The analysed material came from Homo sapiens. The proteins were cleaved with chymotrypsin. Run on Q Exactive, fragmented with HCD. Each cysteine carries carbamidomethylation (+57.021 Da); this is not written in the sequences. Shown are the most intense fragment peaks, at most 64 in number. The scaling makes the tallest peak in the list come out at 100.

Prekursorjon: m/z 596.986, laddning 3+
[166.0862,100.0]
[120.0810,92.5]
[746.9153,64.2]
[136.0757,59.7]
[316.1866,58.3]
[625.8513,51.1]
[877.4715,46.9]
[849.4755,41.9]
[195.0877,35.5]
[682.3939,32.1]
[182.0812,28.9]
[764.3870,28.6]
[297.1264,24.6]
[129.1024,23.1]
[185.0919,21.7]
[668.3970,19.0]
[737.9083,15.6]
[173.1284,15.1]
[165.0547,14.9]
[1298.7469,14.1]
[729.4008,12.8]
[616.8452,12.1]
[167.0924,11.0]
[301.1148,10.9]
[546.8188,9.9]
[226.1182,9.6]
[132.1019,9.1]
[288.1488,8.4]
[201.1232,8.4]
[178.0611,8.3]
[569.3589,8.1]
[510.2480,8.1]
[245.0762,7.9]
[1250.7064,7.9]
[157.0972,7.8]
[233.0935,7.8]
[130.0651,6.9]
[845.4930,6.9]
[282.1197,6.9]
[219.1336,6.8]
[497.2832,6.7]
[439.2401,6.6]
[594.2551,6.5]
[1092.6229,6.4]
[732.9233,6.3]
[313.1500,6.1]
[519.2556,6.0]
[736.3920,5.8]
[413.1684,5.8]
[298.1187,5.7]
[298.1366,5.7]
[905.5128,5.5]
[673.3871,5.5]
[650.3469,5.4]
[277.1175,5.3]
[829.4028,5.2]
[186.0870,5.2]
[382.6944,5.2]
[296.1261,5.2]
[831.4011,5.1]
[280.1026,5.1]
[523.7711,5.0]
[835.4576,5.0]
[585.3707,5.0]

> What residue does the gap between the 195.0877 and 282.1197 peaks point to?
Gap: 87.0320 | Match: serine (S) | Residue mass: 87.0320

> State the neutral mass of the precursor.
It comes to 1787.936 Da, via (m/z − 1.00728) × 3.

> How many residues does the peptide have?
Peptide length = 16 residues.

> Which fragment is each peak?
166.0862 y1+ +F; 297.1264 y2+ +M; 195.0877 b2+ +GH; 282.1197 b3+ +S; 497.2832 b9++; 1092.6229 b10+ +V; 546.8188 b10++; 1250.7064 b12+ +TG; 625.8513 b12++; 682.3939 b13++ +I; 746.9153 b14++ +E; 877.4715 b8-NH3+; 439.2401 b8-NH3++; 616.8452 b12-H2O++; 673.3871 b13-H2O++; 737.9083 b14-H2O++; 167.0924 a2+; 173.1284 int. TV-CO; 201.1232 int. TV; 120.0810 F immonium

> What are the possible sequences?
1. GHSKNIRTVVTGIEMF (confidence 0.99)

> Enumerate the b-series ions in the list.
b2, b3, b9, b10, b12, b13 and b14.